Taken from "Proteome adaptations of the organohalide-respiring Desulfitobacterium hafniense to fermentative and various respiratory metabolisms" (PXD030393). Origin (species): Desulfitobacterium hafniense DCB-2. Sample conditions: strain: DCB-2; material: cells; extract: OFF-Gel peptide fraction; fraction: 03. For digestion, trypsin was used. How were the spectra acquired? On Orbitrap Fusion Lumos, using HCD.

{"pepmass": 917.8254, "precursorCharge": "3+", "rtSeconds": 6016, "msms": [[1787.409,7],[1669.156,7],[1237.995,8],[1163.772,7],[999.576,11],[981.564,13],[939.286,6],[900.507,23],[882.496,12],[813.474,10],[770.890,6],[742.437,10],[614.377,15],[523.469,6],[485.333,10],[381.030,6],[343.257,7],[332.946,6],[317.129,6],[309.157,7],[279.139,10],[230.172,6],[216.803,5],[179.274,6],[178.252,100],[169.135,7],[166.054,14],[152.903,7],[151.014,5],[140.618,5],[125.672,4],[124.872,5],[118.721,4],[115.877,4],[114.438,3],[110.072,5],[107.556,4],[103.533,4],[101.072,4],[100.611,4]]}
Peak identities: immonium Q = 101.072, immonium H = 110.072, y(1) = 166.054, intact tag = 230.172, y(2) = 279.139, b(1) = 343.257, b(3) = 485.333, b(4) = 614.377, b(5) = 742.437, b(6) = 813.474, b(7)-H2O = 882.496, b(7) = 900.507, b(8)-H2O = 981.564, b(8) = 999.576
Leading candidate: (+229.16)-LAAEQASVPVALHLDHGTSFAQIM(+15.99), 90%
Cleavages seen: 9 of 23
Protein match: Fructose-1,6-bisphosphate aldolase, class II (Dhaf_4839, B8FZ82)
Position in protein: 68-91
Taxon: Desulfitobacterium hafniense
Specificity: one end was not made by the enzyme
Stretches of unproven order: P9-Q22